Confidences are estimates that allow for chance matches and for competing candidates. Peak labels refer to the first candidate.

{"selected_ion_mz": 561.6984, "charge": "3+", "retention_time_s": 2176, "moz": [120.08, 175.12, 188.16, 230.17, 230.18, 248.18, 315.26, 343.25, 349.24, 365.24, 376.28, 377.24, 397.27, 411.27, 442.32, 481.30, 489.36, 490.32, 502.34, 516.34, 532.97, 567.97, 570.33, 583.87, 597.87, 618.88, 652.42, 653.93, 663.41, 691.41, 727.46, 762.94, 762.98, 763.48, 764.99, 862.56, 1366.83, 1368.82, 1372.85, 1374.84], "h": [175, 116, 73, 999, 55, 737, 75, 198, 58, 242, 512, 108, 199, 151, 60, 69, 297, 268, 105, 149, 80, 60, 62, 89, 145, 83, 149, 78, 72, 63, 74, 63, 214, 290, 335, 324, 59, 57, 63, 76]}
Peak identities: {"y1 +K(+229.16)": 376.28, "y2 +L": 489.36, "y3 +Y": 652.42, "y5 +PL": 862.56, "y7(2+) +SK(+229.16)": 653.93, "b1 +(+229.16)-F": 377.24, "b3(2+) +SK(+229.16)": 411.27, "b5(2+) +PL": 516.34, "b6(2+) +Y": 597.87, "a1": 349.24, "immonium F": 120.08, "cleaved tag": 230.17}
Possible identities:
- (+229.16)-FSK(+229.16)PLYLK(+229.16) (prob. 0.99)
Elemental formula: C74[13C]12H138N13[15N]3O17; Monoisotopic mass: 1682.0739 Da; Observed mass: 1682.073 Da

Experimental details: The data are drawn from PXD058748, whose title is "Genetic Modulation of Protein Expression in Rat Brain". Origin (species): Rattus norvegicus. Sample conditions: material: whole brain. Enzyme used for proteolysis: trypsin. Peptides were fragmented with HCD and the spectra were recorded on Orbitrap Fusion.